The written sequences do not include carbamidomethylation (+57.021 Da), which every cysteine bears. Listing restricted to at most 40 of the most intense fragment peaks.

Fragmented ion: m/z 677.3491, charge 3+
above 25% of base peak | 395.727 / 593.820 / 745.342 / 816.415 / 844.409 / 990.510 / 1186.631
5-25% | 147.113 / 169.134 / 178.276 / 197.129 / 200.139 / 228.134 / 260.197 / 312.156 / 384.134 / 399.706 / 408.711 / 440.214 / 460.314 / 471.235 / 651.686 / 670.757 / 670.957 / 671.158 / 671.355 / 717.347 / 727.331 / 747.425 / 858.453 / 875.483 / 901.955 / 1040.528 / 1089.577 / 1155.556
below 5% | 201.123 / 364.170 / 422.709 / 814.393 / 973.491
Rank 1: NLNRCSVPVDQASESLLK
Chance of being right: 99%
Also possible: none in contention
Modified residues: only the fixed ones | Calculated mass: 2029.0262 Da | Precursor mass error: -0.4 ppm | Explained intensity: 80% | Backbone bonds with an ion: 10 of 17 | Source protein: Guanine nucleotide-binding protein-like 3-like protein (GNL3L, Q9NVN8) | Organism: Homo sapiens | Observed mass: 2029.025 Da | Order not fixed by the main ion series: N1-L2, N3-S6, A12-E14, S15-L16
Peak assignments:
147.113 → y1
169.134 → int. VP-28
197.129 → int. VP
200.139 → a2
201.123 → int. SL
228.134 → b2
260.197 → y2
312.156 → int. PVD
364.170 → b6-18^2
422.709 → b7^2
440.214 → int. PVDQ
460.314 → y4
471.235 → b8^2
593.820 → y11^2
717.347 → a6
727.331 → b6-18
745.342 → b6
747.425 → y7
816.415 → a7
844.409 → b7
858.453 → y8-17
875.483 → y8
901.955 → y16^2
973.491 → y9-17
990.510 → y9
1040.528 → b9
1089.577 → y10
1155.556 → b10
1186.631 → y11

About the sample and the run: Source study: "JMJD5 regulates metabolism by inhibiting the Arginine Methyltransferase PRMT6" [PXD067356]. Organisms in this study: Homo sapiens and Mus musculus. Sample details: genotype: JMJD5 catalytically dead mutant. Peptides were generated by digestion with trypsin. Precursors were fragmented using HCD; instrument: Orbitrap Fusion Lumos.